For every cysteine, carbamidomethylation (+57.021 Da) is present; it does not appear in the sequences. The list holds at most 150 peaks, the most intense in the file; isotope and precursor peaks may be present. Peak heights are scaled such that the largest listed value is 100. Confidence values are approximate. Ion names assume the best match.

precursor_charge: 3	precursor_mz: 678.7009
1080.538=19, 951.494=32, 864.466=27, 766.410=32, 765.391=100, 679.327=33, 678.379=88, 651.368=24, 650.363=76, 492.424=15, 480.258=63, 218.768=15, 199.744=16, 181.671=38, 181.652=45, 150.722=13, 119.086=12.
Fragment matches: y4 at 480.258, y6 at 650.363, y6+i at 651.368, y7 at 765.391, y8 at 864.466, y9 at 951.494, y10 at 1080.538
Candidates:
#1 LGLTGALGTVAESVDGIFTGR	90%
PTMs: none
Elemental formula: C89H148N24O30
Precursor error: +0.8 ppm
Backbone bonds with an ion: 6 of 20
Species: Mycobacterium tuberculosis
Neutral mass: 2033.081 Da
Order not fixed by the main ion series: L1-A11, G16-I17, F18-R21

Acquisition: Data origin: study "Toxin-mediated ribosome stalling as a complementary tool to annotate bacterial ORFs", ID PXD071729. The analysed material came from Mycobacterium tuberculosis H37Rv. The proteins had been digested by trypsin. Run on Orbitrap Eclipse.